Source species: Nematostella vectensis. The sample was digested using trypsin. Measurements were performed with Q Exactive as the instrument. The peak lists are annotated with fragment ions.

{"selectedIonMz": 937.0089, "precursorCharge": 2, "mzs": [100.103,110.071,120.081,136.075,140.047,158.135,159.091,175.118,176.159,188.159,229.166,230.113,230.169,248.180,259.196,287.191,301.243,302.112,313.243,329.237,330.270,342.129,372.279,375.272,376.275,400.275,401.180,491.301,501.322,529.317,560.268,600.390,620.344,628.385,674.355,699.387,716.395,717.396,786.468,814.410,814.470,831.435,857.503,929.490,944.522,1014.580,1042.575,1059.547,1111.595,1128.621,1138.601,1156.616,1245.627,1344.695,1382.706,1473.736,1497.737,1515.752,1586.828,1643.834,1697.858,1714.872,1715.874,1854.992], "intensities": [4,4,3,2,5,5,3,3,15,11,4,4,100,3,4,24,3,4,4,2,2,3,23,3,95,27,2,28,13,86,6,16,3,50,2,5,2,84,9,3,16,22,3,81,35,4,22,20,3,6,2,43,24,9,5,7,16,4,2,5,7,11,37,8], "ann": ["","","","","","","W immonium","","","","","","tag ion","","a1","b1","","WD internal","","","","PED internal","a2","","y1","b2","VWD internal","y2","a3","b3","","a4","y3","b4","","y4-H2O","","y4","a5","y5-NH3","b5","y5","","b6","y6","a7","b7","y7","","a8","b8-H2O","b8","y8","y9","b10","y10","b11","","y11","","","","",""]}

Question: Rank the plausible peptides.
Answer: (+229.16)-GIEVWDLNPEDK(+229.16)
Probability correct: 99%

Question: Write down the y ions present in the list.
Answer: y1, y2, y3, y4, y5, y6, y7, y8, y9, y10 and y11.